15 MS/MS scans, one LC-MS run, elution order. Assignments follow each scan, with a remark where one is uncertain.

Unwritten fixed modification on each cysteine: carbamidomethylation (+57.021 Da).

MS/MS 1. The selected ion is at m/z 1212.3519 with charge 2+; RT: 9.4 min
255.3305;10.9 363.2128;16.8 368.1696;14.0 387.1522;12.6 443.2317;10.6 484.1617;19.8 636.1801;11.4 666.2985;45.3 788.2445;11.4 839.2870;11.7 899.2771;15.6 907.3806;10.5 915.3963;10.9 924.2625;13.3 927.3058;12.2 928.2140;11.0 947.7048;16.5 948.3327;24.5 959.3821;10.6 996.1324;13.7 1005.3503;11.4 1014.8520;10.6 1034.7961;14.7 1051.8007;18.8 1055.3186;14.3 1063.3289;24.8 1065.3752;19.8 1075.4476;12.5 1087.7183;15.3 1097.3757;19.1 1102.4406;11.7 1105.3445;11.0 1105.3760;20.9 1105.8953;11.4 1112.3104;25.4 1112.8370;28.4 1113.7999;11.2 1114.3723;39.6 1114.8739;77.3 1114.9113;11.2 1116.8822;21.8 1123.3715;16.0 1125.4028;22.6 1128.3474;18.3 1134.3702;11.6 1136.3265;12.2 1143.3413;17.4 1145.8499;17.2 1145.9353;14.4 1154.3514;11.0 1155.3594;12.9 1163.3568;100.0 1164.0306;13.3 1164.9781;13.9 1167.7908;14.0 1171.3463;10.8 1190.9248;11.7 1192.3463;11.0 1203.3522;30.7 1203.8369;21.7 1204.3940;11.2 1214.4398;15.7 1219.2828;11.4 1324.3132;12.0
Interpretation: AEGHSDDES(ph)DS(ph)EGS(ph)DSESTSR [30%]; alternatively AEGHS(ph)DDESDS(ph)EGS(ph)DSESTSR [15%]; alternatively AEGHS(ph)DDES(ph)DSEGS(ph)DSESTSR [10%]
Same sequence; the site is what is uncertain.
Peak assignments, assuming the first: 666.2985: y6; 948.3327: y8; 1005.3503: y9; 1112.3104: y19²⁺; 907.3806: y9-H3PO4; 1063.3289: y19-H3PO4²⁺; 1192.3463: b11-H3PO4; 1163.3568: precursor-H3PO4²⁺; 1203.3522: precursor-H2O²⁺; 1203.8369: precursor-NH3²⁺

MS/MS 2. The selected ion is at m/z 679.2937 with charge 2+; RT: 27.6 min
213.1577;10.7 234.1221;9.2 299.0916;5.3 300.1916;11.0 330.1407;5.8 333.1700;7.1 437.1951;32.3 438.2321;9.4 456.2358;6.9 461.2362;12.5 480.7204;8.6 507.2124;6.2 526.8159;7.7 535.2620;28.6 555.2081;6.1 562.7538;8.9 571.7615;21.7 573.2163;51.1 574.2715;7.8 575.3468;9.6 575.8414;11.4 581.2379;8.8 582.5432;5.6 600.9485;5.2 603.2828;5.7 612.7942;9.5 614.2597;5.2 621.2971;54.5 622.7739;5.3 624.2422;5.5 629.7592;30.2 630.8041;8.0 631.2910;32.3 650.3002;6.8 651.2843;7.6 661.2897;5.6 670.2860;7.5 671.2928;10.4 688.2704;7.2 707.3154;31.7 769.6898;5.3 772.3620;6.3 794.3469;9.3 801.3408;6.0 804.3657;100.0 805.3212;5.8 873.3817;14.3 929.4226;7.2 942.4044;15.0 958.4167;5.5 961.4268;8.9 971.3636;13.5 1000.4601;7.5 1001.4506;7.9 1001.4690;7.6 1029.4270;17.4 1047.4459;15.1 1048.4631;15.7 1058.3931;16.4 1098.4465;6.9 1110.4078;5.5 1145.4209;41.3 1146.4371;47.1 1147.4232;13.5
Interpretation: VLSSS(ph)PGDSCLR [99%]
Peak assignments: 535.2620: y4; 650.3002: y5; 707.3154: y6; 804.3657: y7; 971.3636: y8; 1058.3931: y9; 1145.4209: y10; 573.2163: y10²⁺; 629.7592: y11²⁺; 213.1577: b2; 300.1916: b3; 651.2843: b6; 873.3817: y8-H3PO4; 437.1951: y8-H3PO4²⁺; 480.7204: y9-H3PO4²⁺; 1047.4459: y10-H3PO4; 805.3212: b8-H2O; 670.2860: precursor-H2O²⁺

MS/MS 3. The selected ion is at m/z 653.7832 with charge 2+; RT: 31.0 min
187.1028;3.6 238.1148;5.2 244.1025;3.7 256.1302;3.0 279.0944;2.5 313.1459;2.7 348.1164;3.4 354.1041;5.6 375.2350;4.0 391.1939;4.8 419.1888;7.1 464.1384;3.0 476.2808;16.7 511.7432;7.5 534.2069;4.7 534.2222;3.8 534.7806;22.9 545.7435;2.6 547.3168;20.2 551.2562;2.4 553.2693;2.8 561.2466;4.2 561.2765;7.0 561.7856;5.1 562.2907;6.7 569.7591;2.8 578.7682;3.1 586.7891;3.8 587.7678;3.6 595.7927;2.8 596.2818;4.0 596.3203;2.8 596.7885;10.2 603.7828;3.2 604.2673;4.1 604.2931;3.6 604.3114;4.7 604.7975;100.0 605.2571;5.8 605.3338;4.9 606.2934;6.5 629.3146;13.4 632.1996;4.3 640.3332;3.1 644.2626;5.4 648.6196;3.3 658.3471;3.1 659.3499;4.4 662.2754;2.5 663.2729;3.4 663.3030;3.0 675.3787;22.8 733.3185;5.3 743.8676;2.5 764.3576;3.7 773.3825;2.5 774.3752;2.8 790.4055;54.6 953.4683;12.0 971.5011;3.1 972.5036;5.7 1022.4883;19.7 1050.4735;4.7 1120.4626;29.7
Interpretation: SVS(ph)YDQATSLR [99%]
Peak assignments: 375.2350: y3; 476.2808: y4; 547.3168: y5; 675.3787: y6; 790.4055: y7; 953.4683: y8; 1120.4626: y9; 354.1041: b3; 632.1996: b5; 658.3471: y6-NH3; 773.3825: y7-NH3; 1022.4883: y9-H3PO4; 511.7432: y9-H3PO4²⁺; 561.2765: y10-H3PO4²⁺; 256.1302: b3-H3PO4; 419.1888: b4-H3PO4; 534.2222: b5-H3PO4; 662.2754: b6-H3PO4; 733.3185: b7-H3PO4; 604.7975: precursor-H3PO4²⁺

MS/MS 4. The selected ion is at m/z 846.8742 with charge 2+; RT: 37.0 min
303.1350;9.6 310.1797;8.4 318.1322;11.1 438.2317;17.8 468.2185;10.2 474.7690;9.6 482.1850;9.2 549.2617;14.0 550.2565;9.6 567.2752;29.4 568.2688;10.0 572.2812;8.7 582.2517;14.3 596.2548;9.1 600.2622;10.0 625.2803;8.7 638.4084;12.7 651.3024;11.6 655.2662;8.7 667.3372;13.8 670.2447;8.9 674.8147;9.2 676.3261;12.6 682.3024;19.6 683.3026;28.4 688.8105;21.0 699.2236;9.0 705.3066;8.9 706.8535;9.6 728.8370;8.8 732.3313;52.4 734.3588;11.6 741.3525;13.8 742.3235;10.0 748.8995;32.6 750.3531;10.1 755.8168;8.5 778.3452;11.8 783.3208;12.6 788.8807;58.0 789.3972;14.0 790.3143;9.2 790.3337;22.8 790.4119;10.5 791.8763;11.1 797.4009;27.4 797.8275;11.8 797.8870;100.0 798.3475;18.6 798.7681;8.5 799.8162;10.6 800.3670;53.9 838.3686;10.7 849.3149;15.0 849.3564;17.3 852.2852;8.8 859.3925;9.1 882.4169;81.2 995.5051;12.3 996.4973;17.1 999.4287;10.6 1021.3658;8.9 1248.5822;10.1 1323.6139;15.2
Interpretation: ISGAS(ph)SDISLDEQYK [55%]; alternatively ISGASS(ph)DISLDEQYK [40%]; alternatively IS(ph)GASSDISLDEQYK [5%]
Same sequence; the site is what is uncertain.
Peak assignments, assuming the first: 310.1797: y2; 438.2317: y3; 567.2752: y4; 682.3024: y5; 882.4169: y7; 995.5051: y8; 790.3337: y14²⁺; 549.2617: y4-H2O; 550.2565: y4-NH3; 741.3525: y14-H3PO4²⁺; 600.2622: b7-H3PO4; 800.3670: b9-H3PO4; 797.8870: precursor-H3PO4²⁺; 838.3686: precursor-NH3²⁺

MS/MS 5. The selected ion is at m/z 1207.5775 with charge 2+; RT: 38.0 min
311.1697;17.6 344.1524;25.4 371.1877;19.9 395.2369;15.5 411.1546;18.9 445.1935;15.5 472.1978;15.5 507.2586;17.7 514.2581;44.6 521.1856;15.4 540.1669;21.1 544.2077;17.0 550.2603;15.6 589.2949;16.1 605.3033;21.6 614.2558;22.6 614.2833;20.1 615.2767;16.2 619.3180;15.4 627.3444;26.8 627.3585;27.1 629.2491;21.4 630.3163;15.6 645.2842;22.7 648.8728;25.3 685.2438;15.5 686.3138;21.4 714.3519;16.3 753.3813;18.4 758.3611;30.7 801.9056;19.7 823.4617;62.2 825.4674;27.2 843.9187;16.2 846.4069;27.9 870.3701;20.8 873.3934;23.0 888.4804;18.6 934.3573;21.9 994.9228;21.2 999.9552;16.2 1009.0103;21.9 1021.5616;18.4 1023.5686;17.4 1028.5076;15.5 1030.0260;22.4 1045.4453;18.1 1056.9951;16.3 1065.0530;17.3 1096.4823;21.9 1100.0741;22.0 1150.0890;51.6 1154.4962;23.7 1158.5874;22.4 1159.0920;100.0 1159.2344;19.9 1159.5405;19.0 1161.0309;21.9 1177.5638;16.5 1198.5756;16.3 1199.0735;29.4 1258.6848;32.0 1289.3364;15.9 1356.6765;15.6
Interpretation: STAQQELDGKPAS(ph)PTPVIVASHT [90%]
Peak assignments: 344.1524: y3; 514.2581: y5; 627.3444: y6; 823.4617: y8; 1021.5616: y10; 630.3163: y12²⁺; 1356.6765: y13; 645.2842: b6; 758.3611: b7; 873.3934: b8; 1258.6848: y13-H3PO4; 1158.5874: precursor-H3PO4²⁺; 1198.5756: precursor-H2O²⁺; 1199.0735: precursor-NH3²⁺; 371.1877: internal QEL

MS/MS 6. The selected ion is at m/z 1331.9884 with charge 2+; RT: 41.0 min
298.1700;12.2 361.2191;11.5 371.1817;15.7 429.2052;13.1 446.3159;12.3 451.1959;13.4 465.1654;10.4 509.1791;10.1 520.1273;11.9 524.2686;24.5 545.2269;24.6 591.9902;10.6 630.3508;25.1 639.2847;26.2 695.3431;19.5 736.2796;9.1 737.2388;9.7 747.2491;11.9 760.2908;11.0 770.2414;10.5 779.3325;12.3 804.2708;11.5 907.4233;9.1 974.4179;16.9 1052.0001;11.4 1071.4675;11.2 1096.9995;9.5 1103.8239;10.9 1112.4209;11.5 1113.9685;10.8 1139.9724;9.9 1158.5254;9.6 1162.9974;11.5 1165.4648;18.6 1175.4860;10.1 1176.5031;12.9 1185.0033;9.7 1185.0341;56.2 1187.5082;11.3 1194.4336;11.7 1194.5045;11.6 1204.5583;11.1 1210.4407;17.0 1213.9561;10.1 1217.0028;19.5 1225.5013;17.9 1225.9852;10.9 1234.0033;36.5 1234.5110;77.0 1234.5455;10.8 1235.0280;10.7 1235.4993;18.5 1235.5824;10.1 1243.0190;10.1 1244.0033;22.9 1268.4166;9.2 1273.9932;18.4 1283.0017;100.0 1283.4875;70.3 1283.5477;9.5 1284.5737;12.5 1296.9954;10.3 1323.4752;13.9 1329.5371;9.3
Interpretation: unidentified

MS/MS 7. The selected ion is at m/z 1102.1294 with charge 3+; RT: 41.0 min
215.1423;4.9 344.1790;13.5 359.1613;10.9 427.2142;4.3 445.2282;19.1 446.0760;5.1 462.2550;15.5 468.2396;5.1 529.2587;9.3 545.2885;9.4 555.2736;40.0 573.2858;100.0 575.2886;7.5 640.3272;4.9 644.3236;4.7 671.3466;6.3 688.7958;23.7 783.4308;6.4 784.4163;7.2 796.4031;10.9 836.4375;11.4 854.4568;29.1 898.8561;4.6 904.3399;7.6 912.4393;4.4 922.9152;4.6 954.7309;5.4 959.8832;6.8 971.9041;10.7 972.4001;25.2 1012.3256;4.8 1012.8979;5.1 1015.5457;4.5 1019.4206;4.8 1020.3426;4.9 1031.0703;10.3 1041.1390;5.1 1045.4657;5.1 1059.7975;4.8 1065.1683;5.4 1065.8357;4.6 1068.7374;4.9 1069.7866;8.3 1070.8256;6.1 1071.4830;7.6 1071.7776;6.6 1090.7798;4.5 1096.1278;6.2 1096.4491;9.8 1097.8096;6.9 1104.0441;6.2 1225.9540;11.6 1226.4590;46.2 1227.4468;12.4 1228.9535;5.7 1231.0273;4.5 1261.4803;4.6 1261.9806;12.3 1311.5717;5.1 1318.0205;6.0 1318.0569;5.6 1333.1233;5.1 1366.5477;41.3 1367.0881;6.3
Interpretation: TLETQPLAPDCCPSDQDPAPAHPS(ph)PHASPM [75%]; alternatively TLETQPLAPDCCPSDQDPAPAHPSPHAS(ph)PM [15%]
Same sequence; the site is what is uncertain.
Peak assignments, assuming the first: 688.7958: y13²⁺; 959.8832: y18²⁺; 1225.9540: y22²⁺; 1261.4803: y23²⁺; 1318.0205: y24²⁺; 1366.5477: y25²⁺; 215.1423: b2; 344.1790: b3; 445.2282: b4; 573.2858: b5; 783.4308: b7; 854.4568: b8; 427.2142: b4-H2O; 555.2736: b5-H2O; 836.4375: b8-H2O; 545.2885: a5; 1096.1278: precursor-H2O³⁺; 1096.4491: precursor-NH3³⁺; 1261.9806: y23²⁺ isotope

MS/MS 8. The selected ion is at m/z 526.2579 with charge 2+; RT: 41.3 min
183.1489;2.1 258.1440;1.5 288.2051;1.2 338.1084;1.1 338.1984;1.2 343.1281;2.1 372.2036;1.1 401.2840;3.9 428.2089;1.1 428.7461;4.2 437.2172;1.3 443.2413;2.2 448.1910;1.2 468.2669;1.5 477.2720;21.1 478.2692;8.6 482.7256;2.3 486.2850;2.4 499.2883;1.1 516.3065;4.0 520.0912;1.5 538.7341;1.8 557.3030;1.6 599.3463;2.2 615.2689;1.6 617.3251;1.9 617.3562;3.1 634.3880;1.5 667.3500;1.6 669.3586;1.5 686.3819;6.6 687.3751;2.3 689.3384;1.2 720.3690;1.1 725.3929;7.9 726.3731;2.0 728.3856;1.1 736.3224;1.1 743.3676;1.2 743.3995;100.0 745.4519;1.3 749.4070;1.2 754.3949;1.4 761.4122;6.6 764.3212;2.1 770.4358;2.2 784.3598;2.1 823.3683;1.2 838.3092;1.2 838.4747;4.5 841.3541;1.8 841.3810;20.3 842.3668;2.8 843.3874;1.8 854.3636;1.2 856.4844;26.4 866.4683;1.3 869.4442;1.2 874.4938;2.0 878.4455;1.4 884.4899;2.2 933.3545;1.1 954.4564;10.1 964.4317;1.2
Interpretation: PIGS(ph)TDLLR [85%]; alternatively PIGST(ph)DLLR [15%]
Same sequence; the site is what is uncertain.
Peak assignments, assuming the first: 288.2051: y2; 401.2840: y3; 516.3065: y4; 617.3562: y5; 784.3598: y6; 841.3810: y7; 954.4564: y8; 764.3212: b7; 499.2883: y4-NH3; 599.3463: y5-H2O; 686.3819: y6-H3PO4; 743.3995: y7-H3PO4; 823.3683: y7-H2O; 372.2036: y7-H3PO4²⁺; 856.4844: y8-H3PO4; 428.7461: y8-H3PO4²⁺; 183.1489: a2; 736.3224: a7; 477.2720: precursor-H3PO4²⁺; 338.1084: internal IGS(ph)

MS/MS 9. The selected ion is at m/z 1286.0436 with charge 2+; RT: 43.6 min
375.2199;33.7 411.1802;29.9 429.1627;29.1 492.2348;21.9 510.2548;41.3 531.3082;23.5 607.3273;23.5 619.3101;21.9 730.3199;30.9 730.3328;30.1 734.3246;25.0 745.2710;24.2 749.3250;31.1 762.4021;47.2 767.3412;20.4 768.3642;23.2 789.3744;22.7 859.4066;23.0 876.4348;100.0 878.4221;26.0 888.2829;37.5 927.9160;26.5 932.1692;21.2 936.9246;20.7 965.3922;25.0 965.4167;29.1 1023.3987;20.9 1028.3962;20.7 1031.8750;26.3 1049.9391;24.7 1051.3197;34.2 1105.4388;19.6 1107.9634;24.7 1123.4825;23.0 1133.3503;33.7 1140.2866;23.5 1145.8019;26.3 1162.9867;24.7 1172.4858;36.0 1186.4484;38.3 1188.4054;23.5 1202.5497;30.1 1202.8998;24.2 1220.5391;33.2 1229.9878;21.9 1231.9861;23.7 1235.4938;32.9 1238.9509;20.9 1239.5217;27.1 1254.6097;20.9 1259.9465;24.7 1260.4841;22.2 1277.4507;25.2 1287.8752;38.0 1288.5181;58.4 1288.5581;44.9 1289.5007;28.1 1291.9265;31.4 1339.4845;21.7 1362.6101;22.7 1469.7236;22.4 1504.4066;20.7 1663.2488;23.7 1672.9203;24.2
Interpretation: QTPTVQEES(ph)EEEEVDETGVEVK [35%]
Peak assignments: 375.2199: y3; 531.3082: y5; 876.4348: y8; 1362.6101: y12; 859.4066: y8-NH3; 1162.9867: y20-NH3²⁺; 411.1802: b4-NH3; 510.2548: b5-NH3

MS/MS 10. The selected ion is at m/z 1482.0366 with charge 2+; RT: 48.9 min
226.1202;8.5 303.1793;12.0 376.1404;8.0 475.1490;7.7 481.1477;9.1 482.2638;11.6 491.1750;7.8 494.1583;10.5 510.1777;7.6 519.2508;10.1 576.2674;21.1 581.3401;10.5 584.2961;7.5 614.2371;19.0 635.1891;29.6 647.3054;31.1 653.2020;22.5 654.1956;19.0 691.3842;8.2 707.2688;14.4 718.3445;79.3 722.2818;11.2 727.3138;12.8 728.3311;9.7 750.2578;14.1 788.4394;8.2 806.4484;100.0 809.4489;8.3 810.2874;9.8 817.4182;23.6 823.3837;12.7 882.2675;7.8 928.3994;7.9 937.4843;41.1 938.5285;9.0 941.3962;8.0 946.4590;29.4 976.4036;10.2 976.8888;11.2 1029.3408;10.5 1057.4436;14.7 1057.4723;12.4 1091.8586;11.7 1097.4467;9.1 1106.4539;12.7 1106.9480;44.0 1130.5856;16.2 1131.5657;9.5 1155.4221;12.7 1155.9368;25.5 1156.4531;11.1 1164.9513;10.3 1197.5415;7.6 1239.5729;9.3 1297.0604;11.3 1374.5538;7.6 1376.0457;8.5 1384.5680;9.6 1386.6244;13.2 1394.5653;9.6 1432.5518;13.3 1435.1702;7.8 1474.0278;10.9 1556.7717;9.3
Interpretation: DGDSYDPYDFS(ph)DT(ph)EEEMPQVHTPK at M+1 [55%]; alternatively DGDSYDPY(ph)DFSDT(ph)EEEMPQVHTPK at M+1 [15%]; alternatively DGDSYDPY(ph)DFS(ph)DTEEEMPQVHTPK at M+1 [15%]
Same sequence; the site is what is uncertain.
Peak assignments, assuming the first: 482.2638: y4; 581.3401: y5; 806.4484: y7; 937.4843: y8; 1155.4221: y18²⁺; 653.2020: b6; 750.2578: b7; 691.3842: y6-H2O; 788.4394: y7-H2O; 976.4036: y16-H3PO4²⁺; 1106.4539: y18-H3PO4²⁺; 635.1891: b6-H2O; 1432.5518: precursor-H3PO4²⁺; 491.1750: internal DPYD; 1106.9480: y18-H3PO4²⁺ isotope

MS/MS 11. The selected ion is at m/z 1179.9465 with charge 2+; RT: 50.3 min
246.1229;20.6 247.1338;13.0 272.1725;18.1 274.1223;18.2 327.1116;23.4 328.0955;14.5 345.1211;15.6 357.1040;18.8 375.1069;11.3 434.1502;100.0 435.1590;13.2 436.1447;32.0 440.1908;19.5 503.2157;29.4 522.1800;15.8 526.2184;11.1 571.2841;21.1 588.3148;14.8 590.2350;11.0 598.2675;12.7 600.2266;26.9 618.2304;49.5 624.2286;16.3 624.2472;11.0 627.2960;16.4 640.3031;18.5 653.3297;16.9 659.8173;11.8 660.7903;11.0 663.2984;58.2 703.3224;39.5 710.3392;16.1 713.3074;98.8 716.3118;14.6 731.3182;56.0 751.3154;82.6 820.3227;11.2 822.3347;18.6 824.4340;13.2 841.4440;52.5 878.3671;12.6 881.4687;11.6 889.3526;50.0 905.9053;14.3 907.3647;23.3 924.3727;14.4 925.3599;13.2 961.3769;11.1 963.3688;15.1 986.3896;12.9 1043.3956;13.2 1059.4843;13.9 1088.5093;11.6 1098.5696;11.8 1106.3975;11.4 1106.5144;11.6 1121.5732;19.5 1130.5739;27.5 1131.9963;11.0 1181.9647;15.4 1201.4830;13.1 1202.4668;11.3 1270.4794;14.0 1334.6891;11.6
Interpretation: CICPSLPYS(ph)PVSS(ph)PQSS(ph)PR [75%]; alternatively CICPSLPYS(ph)PVSS(ph)PQS(ph)SPR [5%]
Same sequence; the site is what is uncertain.
Peak assignments, assuming the first: 272.1725: y2; 751.3154: y6; 1201.4830: y10; 963.3688: y16²⁺; 1043.3956: y17²⁺; 274.1223: b2; 434.1502: b3; 618.2304: b5; 731.3182: b6; 653.3297: y6-H3PO4; 820.3227: y7-H3PO4; 907.3647: y8-H3PO4; 1270.4794: y11-H3PO4; 822.3347: y14-H3PO4²⁺; 600.2266: b5-H2O; 713.3074: b6-H2O; 246.1229: a2; 703.3224: a6; 327.1116: internal CPS-H2O; 345.1211: internal CPS; 624.2472: internal PYS(ph)PV

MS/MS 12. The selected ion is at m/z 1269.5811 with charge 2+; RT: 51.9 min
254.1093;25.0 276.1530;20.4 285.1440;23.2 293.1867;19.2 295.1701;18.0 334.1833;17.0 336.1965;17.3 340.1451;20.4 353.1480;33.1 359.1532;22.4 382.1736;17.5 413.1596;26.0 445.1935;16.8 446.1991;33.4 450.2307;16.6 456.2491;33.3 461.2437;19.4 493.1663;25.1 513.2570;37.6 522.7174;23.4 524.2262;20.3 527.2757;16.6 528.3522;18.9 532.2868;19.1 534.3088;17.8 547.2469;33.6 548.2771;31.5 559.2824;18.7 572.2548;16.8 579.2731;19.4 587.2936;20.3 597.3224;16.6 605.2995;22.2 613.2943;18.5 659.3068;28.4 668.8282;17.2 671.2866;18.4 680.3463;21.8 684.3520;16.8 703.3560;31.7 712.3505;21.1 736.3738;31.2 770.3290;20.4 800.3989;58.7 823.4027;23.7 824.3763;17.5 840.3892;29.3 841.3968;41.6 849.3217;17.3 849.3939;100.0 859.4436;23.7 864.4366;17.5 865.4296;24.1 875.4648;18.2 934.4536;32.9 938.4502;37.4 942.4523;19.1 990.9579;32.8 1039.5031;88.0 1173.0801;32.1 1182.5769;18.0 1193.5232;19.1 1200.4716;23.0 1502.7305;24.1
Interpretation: SILDEPGEPPS(ph)PSLTTTSTSQWK [70%]; alternatively SILDEPGEPPSPS(ph)LTTTSTSQWK [25%]
Same sequence; the site is what is uncertain.
Peak assignments, assuming the first: 461.2437: y3; 548.2771: y4; 736.3738: y6; 1039.5031: y9; 668.8282: y12²⁺; 849.3939: y15²⁺; 990.9579: y18²⁺; 712.3505: b7; 841.3968: b8; 938.4502: b9; 703.3560: y13-H3PO4²⁺; 800.3989: y15-H3PO4²⁺; 840.3892: y15-H2O²⁺; 1502.7305: b15-H3PO4; 684.3520: a7

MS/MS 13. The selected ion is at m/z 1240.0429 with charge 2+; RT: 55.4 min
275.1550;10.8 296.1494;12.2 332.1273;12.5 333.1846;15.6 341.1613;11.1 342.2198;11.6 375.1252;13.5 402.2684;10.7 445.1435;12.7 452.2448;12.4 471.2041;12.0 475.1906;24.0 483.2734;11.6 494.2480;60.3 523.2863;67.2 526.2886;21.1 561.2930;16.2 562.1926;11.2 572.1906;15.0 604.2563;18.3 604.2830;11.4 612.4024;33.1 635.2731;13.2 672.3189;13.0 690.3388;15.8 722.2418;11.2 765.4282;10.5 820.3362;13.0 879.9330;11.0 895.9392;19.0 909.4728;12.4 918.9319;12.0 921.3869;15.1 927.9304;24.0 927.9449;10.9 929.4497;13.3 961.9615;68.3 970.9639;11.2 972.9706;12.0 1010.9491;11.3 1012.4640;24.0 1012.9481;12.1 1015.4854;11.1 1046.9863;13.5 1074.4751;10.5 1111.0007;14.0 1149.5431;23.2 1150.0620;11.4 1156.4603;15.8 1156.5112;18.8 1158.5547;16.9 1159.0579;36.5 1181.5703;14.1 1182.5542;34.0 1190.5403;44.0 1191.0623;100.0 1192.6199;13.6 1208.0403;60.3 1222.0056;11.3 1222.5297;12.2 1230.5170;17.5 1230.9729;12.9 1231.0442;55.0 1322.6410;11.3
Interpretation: not identified

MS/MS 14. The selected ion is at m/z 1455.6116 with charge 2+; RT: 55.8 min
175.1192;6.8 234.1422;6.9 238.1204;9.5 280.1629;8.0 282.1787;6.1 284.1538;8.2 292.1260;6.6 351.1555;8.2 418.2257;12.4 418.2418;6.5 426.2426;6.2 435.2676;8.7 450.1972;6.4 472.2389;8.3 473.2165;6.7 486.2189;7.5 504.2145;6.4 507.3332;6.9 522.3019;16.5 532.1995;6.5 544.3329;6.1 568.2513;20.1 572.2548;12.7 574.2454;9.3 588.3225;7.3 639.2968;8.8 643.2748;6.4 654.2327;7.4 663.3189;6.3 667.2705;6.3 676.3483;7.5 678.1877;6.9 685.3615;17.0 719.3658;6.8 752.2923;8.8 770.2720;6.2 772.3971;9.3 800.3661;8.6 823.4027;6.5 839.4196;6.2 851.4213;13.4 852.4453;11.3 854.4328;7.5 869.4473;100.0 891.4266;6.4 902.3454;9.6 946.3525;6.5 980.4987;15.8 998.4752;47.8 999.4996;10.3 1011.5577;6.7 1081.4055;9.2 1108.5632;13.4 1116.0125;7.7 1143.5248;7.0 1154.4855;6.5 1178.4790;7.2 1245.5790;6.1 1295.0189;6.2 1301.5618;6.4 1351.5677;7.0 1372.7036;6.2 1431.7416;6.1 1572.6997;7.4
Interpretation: AGS(ph)PLCNSNLQDSEEDIEPSYSLFR at M+2 [55%]; alternatively AGSPLCNSNLQDS(ph)EEDIEPSYSLFR at M+2 [20%]; alternatively AGSPLCNS(ph)NLQDSEEDIEPSYSLFR at M+2 [5%]
Same sequence; the site is what is uncertain.
Peak assignments, assuming the first: 175.1192: y1; 435.2676: y3; 522.3019: y4; 685.3615: y5; 772.3971: y6; 869.4473: y7; 998.4752: y8; 418.2418: y3-NH3; 568.2513: b6-H3PO4

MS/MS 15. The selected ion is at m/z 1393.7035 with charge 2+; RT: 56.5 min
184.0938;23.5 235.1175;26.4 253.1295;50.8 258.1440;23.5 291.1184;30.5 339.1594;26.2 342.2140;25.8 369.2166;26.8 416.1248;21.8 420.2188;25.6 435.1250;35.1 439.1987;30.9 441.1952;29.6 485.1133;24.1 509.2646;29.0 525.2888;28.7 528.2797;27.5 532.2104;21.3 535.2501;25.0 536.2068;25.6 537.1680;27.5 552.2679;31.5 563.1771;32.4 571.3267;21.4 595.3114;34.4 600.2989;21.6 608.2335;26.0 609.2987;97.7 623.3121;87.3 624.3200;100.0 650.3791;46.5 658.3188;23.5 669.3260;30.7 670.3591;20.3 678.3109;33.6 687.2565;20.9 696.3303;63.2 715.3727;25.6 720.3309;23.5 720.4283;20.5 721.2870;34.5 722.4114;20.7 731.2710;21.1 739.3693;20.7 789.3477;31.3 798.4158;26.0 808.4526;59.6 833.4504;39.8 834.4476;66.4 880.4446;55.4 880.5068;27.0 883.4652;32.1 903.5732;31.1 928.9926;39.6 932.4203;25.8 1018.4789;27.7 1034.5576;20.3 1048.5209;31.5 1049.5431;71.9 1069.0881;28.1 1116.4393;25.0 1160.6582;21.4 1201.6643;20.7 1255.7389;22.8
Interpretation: NS(ph)PTGLAPLPALSPAALSPAALSPASTPH [85%]; alternatively NSPT(ph)GLAPLPALSPAALSPAALSPASTPH [5%]
Same sequence; the site is what is uncertain.
Peak assignments, assuming the first: 253.1295: y2; 609.2987: y6; 696.3303: y7; 880.4446: y9; 1069.0881: y23²⁺; 537.1680: b5; 721.2870: b7; 235.1175: y2-H2O; 678.3109: y7-H2O; 439.1987: b5-H3PO4; 552.2679: b6-H3PO4; 623.3121: b7-H3PO4; 833.4504: b9-H3PO4; 1201.6643: b13-H3PO4

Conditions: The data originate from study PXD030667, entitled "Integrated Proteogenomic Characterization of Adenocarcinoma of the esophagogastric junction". The sample was obtained from Homo sapiens. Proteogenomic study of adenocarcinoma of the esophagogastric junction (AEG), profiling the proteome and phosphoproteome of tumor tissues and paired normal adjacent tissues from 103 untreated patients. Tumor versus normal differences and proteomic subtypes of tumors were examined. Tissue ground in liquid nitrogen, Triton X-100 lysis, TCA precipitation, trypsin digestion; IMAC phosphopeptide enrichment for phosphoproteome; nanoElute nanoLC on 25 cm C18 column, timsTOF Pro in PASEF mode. The proteins underwent trypsin digestion.